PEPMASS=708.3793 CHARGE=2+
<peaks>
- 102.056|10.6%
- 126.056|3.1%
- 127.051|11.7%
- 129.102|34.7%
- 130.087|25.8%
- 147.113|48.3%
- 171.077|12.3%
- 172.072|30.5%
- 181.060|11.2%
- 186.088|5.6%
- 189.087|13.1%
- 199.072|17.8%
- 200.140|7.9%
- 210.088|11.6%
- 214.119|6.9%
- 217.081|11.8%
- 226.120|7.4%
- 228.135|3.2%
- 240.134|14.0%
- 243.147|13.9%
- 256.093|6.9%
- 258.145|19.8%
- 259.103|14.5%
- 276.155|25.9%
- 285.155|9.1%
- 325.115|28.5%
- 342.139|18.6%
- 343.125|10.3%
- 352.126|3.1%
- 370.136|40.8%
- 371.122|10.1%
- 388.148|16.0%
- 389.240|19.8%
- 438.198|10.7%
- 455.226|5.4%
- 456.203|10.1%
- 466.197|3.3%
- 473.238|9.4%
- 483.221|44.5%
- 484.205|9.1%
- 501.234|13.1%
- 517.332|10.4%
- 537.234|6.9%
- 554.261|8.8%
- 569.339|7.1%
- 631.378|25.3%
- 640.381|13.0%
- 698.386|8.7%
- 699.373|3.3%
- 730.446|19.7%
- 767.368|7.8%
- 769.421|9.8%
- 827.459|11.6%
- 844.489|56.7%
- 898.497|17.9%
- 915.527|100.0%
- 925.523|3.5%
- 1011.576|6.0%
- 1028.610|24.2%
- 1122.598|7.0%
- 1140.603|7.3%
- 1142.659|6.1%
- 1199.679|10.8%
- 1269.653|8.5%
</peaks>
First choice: ESGNLANVNKLEK - 99%
Modifications: none
Chemical formula: C59H102N18O22
Theoretical neutral mass: 1414.7416 Da
Precursor mass error: +1.7 ppm
Bonds covered: 11 of 12
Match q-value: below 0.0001
Source protein: Superoxide dismutase (NMQ05_07460, A0ACD4B9N3)
Residues: 52-64
Measured neutral mass: 1414.744 Da
Assignments:
y8: 915.527
y7: 844.489
y1: 147.113
b5-H2O: 483.221
b4-H2O: 370.136
y1-H2O: 129.102
internal GN: 172.072
y2: 276.155
y1-NH3: 130.087
y5: 631.378
y9: 1028.610
y2-H2O: 258.145
y3: 389.240
y6: 730.446
y8-NH3: 898.497
b2-H2O: 199.072
b4: 388.148
internal SGN: 259.103
internal NK: 243.147
b5: 501.234
a2: 189.087
b2: 217.081
y7-NH3: 827.459
y11: 1199.679
a1: 102.056
y4: 517.332
b4-NH3: 371.122
a5: 473.238
internal GNL: 285.155
b5-NH3: 484.205
b6-H2O: 554.261
b12: 1269.653
internal NL-CO: 200.140
b8-H2O: 767.368
b11: 1140.603
b11-H2O: 1122.598
b3-H2O: 256.093
internal NV: 214.119
y10: 1142.659
y9-NH3: 1011.576
internal AN: 186.088
precursor-H2O^2+: 699.373
internal NL: 228.135

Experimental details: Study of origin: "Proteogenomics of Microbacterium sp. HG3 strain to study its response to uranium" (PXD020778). Derived from Microbacterium sp. Recorded for this sample: strain: HG3. The digesting enzyme was trypsin. Spectrometer: Q Exactive HF.